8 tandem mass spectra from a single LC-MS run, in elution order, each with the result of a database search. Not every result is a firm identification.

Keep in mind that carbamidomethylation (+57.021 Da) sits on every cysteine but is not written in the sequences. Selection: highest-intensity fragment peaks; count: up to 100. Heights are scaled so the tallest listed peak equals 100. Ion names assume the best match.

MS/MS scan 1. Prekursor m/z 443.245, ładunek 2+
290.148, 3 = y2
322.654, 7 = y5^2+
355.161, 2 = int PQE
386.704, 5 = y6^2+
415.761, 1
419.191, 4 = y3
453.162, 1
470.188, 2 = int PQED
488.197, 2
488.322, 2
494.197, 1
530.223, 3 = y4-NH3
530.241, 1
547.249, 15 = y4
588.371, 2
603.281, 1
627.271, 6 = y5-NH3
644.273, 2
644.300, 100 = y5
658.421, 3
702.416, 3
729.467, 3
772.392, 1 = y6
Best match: LKPQEDR 95%
Elemental formula: C37H64N12O13
Theoretical neutral mass: 884.4716 Da
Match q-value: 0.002

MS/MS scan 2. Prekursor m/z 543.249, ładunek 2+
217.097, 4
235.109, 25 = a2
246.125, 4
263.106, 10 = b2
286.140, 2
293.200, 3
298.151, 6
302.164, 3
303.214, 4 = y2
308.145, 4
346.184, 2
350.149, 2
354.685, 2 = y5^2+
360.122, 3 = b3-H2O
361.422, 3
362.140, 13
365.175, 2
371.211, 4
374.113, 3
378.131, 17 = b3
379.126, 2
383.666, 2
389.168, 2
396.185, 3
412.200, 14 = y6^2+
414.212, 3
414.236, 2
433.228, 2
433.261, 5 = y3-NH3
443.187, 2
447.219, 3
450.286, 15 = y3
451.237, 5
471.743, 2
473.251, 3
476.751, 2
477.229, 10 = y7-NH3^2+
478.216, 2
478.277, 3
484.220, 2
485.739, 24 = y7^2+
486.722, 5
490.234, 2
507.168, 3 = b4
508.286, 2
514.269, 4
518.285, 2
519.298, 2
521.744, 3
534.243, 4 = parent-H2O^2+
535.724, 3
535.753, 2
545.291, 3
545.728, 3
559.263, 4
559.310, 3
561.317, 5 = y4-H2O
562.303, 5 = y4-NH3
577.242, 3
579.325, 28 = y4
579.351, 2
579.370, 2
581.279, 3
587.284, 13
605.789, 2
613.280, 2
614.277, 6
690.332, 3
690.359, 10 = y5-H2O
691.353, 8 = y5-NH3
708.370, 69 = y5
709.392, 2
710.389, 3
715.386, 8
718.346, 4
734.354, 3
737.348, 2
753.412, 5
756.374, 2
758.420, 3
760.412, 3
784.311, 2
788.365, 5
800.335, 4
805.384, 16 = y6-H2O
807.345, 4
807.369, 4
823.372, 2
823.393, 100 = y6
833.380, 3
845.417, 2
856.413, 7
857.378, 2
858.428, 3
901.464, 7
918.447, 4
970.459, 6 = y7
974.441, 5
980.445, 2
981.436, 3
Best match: DFDEEFKR 90%
Elemental formula: C48H68N12O17
Theoretical neutral mass: 1084.4825 Da
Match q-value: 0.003

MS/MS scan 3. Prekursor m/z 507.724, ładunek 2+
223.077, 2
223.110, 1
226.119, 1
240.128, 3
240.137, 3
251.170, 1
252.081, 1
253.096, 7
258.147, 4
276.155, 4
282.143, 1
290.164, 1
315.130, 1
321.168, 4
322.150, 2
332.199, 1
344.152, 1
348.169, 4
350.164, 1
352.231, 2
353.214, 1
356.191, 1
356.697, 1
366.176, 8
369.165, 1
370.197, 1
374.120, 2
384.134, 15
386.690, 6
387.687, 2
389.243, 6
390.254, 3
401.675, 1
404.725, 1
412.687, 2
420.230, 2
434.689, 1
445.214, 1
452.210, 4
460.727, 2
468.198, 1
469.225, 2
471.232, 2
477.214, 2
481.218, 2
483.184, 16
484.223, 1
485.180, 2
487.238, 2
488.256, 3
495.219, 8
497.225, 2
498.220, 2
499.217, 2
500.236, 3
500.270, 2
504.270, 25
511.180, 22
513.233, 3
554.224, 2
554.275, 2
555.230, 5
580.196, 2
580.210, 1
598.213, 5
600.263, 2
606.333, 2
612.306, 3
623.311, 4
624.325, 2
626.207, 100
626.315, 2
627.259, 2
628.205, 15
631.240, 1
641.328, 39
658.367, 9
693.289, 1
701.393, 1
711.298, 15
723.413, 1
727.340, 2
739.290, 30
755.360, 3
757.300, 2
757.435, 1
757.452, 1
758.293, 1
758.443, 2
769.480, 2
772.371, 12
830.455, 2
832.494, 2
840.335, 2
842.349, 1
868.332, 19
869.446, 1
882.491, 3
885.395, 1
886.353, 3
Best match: unassigned

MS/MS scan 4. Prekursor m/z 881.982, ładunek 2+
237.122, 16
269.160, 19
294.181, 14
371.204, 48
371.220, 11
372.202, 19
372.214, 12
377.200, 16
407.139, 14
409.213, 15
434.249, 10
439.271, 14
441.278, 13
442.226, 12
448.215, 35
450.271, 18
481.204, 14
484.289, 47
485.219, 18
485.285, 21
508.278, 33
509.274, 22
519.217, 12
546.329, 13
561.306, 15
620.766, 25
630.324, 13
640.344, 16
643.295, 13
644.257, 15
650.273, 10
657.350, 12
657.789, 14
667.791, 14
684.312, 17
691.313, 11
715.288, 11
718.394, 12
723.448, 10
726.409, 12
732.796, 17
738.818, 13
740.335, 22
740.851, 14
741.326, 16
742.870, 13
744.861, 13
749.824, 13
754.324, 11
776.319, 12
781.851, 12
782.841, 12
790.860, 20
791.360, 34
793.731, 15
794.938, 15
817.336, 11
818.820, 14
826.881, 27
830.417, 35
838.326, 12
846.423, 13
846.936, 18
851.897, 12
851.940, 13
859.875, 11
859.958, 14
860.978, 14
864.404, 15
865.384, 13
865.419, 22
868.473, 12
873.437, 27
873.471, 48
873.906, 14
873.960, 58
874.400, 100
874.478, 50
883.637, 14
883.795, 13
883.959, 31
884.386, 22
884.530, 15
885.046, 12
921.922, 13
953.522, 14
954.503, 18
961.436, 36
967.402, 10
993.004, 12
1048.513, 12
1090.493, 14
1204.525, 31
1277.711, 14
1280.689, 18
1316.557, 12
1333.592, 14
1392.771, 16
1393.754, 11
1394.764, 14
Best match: no peptide assigned

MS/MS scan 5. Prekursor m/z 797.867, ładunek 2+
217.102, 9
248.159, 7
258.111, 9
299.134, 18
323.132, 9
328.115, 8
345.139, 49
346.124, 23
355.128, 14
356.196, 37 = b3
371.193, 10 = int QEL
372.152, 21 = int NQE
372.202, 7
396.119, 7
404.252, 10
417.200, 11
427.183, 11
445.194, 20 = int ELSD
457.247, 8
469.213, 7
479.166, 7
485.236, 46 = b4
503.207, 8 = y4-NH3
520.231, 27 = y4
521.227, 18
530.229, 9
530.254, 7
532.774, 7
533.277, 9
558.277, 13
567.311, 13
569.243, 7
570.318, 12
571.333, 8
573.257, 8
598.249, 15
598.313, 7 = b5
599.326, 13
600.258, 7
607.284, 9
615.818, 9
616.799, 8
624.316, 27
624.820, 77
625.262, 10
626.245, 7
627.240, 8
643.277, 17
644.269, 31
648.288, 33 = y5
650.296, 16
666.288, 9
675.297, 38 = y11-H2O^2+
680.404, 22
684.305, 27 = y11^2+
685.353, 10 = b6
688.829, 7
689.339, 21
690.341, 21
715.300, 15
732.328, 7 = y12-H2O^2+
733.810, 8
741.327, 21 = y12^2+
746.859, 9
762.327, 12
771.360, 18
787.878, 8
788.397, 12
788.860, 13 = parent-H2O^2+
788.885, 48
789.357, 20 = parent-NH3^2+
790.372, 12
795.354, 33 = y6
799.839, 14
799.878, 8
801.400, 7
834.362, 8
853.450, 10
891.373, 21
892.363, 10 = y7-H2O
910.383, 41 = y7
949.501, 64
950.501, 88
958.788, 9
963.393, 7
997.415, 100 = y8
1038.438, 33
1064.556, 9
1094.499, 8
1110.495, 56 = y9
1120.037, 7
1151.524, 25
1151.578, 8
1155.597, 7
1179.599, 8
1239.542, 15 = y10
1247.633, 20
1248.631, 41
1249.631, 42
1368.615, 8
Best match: INQELSDFQNACR 99%
Elemental formula: C65H103N21O24S
Theoretical neutral mass: 1593.7206 Da
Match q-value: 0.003

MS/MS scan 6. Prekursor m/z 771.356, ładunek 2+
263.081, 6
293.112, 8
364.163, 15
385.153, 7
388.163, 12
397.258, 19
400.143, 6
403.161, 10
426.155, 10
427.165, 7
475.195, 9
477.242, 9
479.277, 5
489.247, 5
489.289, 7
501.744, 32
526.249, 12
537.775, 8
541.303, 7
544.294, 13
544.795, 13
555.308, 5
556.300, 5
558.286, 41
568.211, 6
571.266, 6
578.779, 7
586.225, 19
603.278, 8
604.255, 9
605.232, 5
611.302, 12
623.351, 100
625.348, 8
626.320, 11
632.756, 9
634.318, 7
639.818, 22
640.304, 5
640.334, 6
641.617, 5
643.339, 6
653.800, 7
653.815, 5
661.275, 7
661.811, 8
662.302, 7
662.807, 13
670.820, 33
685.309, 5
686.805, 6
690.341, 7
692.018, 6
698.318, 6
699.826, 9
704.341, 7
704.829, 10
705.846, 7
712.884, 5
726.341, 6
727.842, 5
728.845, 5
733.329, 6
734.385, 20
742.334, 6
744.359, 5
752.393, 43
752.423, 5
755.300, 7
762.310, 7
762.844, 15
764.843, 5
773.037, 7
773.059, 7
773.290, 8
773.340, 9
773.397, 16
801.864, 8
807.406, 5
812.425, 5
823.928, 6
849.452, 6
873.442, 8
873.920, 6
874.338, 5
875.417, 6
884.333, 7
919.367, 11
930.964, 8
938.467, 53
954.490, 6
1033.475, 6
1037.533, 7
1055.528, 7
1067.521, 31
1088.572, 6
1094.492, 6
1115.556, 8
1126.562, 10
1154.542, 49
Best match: unassigned

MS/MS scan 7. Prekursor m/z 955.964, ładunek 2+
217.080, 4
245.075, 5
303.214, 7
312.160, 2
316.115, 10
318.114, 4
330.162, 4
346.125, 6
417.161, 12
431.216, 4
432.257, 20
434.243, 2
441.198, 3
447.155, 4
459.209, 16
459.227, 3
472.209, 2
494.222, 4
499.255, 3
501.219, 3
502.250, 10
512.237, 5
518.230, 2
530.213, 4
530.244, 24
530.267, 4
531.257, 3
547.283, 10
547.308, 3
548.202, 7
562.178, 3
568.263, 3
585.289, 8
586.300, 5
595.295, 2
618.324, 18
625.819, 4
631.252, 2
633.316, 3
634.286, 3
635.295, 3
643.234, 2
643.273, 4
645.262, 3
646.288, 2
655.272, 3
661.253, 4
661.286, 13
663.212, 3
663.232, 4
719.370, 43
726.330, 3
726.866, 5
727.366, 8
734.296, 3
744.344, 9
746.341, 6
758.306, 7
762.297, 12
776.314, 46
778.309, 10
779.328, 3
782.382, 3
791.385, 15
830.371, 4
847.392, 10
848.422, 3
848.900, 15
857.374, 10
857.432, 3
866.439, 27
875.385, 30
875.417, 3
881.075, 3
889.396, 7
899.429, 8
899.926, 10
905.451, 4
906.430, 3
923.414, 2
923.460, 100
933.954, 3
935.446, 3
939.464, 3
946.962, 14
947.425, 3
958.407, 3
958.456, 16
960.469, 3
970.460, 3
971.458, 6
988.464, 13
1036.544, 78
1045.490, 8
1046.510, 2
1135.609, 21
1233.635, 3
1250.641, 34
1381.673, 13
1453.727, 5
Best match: no reliable match

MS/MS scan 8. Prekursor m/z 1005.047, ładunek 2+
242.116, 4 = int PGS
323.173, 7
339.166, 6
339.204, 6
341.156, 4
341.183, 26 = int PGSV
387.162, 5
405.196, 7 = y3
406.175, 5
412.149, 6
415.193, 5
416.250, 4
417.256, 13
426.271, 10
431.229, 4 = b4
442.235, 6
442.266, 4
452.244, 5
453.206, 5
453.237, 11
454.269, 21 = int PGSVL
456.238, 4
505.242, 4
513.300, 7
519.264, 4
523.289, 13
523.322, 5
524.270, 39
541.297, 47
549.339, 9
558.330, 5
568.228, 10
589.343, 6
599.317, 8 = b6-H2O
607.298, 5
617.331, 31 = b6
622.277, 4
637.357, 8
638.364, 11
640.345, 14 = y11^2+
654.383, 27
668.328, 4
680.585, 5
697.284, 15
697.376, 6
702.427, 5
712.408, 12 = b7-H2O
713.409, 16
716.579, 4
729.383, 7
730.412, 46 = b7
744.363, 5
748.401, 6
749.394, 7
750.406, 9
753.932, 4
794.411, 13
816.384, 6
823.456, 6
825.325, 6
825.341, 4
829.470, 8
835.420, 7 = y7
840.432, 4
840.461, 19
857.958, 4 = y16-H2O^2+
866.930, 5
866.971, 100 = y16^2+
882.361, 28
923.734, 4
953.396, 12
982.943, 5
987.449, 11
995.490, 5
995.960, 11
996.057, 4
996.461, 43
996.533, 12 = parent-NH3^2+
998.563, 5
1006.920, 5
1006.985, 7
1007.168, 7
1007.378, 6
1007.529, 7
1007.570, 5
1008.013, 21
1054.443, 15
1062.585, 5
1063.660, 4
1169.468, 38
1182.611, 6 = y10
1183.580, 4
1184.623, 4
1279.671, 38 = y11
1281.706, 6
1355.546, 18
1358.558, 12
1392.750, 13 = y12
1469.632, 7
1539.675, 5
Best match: YLPGSVLPPHLSPFVEEK 90%
Elemental formula: C96H145N21O26
Theoretical neutral mass: 2008.0670 Da
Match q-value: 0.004

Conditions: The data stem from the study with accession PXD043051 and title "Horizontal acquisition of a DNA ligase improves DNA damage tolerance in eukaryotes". The sample was taken from Adineta vaga. Experimental condition: material: whole animal soluble protein extract. Protein cleavage by trypsin. These spectra were measured on timsTOF Pro.